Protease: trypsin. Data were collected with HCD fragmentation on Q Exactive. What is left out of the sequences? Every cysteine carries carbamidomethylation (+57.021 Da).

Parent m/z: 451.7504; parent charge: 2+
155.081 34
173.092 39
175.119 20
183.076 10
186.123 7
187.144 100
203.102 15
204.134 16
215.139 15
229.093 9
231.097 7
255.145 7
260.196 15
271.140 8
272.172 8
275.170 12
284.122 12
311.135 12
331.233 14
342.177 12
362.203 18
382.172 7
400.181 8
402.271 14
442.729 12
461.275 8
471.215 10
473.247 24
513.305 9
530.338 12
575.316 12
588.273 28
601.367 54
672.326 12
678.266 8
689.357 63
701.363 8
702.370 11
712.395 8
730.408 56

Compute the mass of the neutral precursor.
The neutral mass is 901.486 Da, from (m/z − 1.00728) × 2.

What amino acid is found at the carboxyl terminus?
Lysine (K).

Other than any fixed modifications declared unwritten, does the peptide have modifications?
The answer is no.

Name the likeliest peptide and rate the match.
ATEAQAAIK (prob. 0.99)

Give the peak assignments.
155.081 b2-H2O
173.092 b2
260.196 y2
271.140 internal-AQA
284.122 b3-H2O
331.233 y3
342.177 internal-AQAA
400.181 internal-EAQA
402.271 y4
513.305 y5-NH3
601.367 y6
712.395 y7-H2O
730.408 y7

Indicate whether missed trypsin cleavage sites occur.
Count: 0.

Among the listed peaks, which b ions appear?
b2.

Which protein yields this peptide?
Gamma carbonic anhydrase-like 2, mitochondrial (LOC104225350, A0A1U7WMD8, Nicotiana sylvestris), residues 34 to 42 (not unique: other genes encoding it, 2).